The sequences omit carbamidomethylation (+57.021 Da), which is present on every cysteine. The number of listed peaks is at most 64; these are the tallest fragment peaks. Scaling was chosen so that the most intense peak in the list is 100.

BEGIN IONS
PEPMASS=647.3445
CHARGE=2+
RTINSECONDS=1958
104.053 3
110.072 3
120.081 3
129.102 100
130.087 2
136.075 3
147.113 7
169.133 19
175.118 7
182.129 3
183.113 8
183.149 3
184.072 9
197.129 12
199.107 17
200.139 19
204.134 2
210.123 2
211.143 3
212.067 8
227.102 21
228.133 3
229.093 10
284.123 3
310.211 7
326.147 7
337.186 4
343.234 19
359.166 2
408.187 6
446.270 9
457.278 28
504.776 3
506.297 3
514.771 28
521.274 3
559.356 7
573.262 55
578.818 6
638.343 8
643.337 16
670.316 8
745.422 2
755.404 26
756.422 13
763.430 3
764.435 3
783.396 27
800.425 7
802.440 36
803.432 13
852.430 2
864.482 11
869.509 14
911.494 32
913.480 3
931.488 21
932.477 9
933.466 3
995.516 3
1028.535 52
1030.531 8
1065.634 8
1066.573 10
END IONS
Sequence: QVAMTSVAYPVK
Match confidence: 90%
Molecular formula: C58H96N14O17S
Bonds covered: 7 of 11
Taxon: Caulobacter vibrioides
Order not shown by the fragments: Q1-V2, S6-A8, P10-V11
Fragment annotation: {"y1": 147.113, "y3": 343.234, "y4": 506.297, "y7": 763.430, "y8": 864.482, "y9": 995.516, "y10": 1066.573, "b2": 228.133, "y1-H2O": 129.102, "y1-NH3": 130.087, "y7-H2O": 745.422, "b2-H2O": 210.123, "a2": 200.139, "precursor-H2O++": 638.343, "imm(M)": 104.053, "imm(Y)": 136.075}

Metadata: Taxonomy: Caulobacter vibrioides. Sample conditions: strain: NA1000 derivative; material: cells; extract: anti-FLAG co-immunoprecipitation after formaldehyde crosslinking. Enzyme: trypsin. Fragmentation: HCD; instrument: Q Exactive Plus.